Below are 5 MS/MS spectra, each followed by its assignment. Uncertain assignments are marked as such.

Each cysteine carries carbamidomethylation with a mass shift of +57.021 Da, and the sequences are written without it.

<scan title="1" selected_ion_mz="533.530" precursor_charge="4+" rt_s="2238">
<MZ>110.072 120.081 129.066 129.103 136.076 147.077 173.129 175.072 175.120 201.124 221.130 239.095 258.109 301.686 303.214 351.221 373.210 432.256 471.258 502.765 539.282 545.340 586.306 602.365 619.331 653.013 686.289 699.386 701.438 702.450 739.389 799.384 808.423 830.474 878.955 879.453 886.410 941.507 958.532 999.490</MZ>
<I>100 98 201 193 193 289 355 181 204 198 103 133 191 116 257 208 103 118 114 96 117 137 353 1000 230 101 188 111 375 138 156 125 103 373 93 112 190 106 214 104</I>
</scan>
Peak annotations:
- 175.12: y1
- 303.21: y2
- 432.26: y3
- 545.34: y4
- 602.37: y5
- 301.69: y5++
- 701.44: y6
- 351.22: y6++
- 830.47: y7
- 958.53: y8
- 739.39: y12++
- 878.96: y15++
- 586.31: y15+++
- 619.33: y16+++
- 653.01: y17+++
- 175.07: b2
- 941.51: y8-NH3
- 471.26: y8-NH3++
- 258.11: b3-H2O
- 799.38: b8-H2O
- 147.08: a2
- 173.13: int TV-CO
- 201.12: int TV
- 110.07: H immonium
- 136.08: Y immonium
- 879.45: y15++ isotope
Matches:
1. SSTVAAHYNELQEVGLEKR: 99%
PTMs: none
Formula: C91H147N27O32
Neutral mass: 2130.091 Da
Residues the ladder does not order: A5-H7, Y8-L11

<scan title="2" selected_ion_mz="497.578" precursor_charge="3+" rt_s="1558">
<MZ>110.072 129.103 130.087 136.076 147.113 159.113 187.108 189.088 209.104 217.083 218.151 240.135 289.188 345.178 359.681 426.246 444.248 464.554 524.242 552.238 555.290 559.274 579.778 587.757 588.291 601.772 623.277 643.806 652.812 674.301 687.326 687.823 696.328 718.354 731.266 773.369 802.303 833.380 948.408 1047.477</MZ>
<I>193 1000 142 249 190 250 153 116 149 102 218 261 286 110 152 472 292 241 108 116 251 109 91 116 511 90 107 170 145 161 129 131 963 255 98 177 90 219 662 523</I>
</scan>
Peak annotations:
- 147.11: y1
- 218.15: y2
- 289.19: y3
- 426.25: y4
- 555.29: y5
- 718.35: y6
- 359.68: y6++
- 833.38: y7
- 948.41: y8
- 1047.48: y9
- 524.24: y9++
- 588.29: y10++
- 652.81: y11++
- 696.33: y12++
- 464.55: y12+++
- 187.11: b2
- 444.25: b4
- 773.37: b7
- 601.77: b10++
- 129.10: y1-H2O
- 130.09: y1-NH3
- 579.78: y10-NH3++
- 643.81: y11-H2O++
- 687.33: y12-H2O++
- 159.11: a2
- 189.09: int SE-CO
- 209.10: int HA
- 217.08: int SE
- 345.18: int SEK
- 110.07: H immonium
- 136.08: Y immonium
- 687.82: y12-H2O++ isotope
Matches:
1. VSEKVDDYEHAAK: 99%
PTMs: none
Formula: C64H99N17O24
Neutral mass: 1489.712 Da
Residues the ladder does not order: none

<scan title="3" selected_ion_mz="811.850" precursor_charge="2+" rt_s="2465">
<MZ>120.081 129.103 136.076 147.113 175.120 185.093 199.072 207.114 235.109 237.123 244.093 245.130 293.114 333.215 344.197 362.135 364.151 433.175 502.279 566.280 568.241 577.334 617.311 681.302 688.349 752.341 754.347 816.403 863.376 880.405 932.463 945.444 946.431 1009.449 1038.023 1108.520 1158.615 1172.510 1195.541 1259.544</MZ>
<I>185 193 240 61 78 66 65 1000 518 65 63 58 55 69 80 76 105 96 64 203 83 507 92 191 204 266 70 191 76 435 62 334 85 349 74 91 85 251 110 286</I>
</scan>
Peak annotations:
- 175.12: y1
- 566.28: y4
- 681.30: y5
- 752.34: y6
- 880.41: y7
- 1009.45: y8
- 1172.51: y9
- 1259.54: y10
- 235.11: b2
- 364.15: b3
- 502.28: y4-CH4SO
- 617.31: y5-CH4SO
- 688.35: y6-CH4SO
- 816.40: y7-CH4SO
- 863.38: y7-NH3
- 945.44: y8-CH4SO
- 1108.52: y9-CH4SO
- 1195.54: y10-CH4SO
- 433.18: b4-H2O
- 207.11: a2
- 293.11: int YE
- 120.08: F immonium
- 136.08: Y immonium
Matches:
1. SFESYEQADMM[Oxidation]LR: 60%
2. SFESYEQADM[Oxidation]MLR: 40%
These differ only in where the modification sits.
Neutral mass: 1621.685 Da

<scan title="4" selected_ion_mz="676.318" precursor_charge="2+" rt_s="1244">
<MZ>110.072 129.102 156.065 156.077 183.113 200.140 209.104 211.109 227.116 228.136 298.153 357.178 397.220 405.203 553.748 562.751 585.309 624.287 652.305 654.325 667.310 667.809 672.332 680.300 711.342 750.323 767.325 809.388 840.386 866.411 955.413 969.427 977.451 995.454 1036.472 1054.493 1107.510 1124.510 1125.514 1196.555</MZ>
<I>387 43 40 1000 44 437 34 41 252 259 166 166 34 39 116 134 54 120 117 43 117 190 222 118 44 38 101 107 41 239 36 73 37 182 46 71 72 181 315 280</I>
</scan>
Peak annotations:
- 156.08: y1
- 227.12: y2
- 298.15: y3
- 397.22: y4
- 585.31: y6
- 672.33: y7
- 809.39: y8
- 405.20: y8++
- 866.41: y9
- 995.45: y10
- 1124.51: y11
- 562.75: y11++
- 228.14: b2
- 357.18: b3
- 680.30: b6
- 767.33: b7
- 955.41: b9
- 1054.49: b10
- 1125.51: b11
- 1196.56: b12
- 209.10: y2-H2O
- 654.33: y7-H2O
- 977.45: y10-H2O
- 553.75: y11-H2O++
- 211.11: b2-NH3
- 1036.47: b10-H2O
- 1107.51: b11-H2O
- 200.14: a2
- 652.31: a6
- 667.31: parent-H2O++
- 667.81: parent-NH3++
- 110.07: H immonium
Matches:
1. NLEEGHSSTVAAH: 99%
PTMs: none
Formula: C55H86N18O22
Neutral mass: 1350.621 Da
Residues the ladder does not order: N1-L2, S8-T9

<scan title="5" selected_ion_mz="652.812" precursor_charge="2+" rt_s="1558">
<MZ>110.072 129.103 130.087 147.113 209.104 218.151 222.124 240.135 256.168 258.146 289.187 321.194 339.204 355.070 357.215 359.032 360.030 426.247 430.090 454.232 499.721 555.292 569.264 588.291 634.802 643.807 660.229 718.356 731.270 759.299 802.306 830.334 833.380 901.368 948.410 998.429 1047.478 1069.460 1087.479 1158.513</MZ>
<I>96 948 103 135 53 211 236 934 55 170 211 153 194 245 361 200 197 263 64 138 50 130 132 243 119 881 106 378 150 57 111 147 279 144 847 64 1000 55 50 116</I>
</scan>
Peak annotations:
- 147.11: y1
- 218.15: y2
- 289.19: y3
- 426.25: y4
- 555.29: y5
- 718.36: y6
- 833.38: y7
- 948.41: y8
- 1047.48: y9
- 588.29: y10++
- 258.15: b2
- 357.22: b3
- 1087.48: b9
- 1158.51: b10
- 129.10: y1-H2O
- 130.09: y1-NH3
- 240.14: b2-H2O
- 339.20: b3-H2O
- 454.23: b4-H2O
- 569.26: b5-H2O
- 998.43: b8-H2O
- 499.72: b8-H2O++
- 1069.46: b9-H2O
- 643.81: parent-H2O++
- 209.10: int HA
- 110.07: H immonium
Matches:
1. EKVDDYEHAAK: 99%
PTMs: none
Formula: C56H85N15O21
Neutral mass: 1303.609 Da
Residues the ladder does not order: none

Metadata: The sample is from Homo sapiens. Ion dissociation was performed by HCD.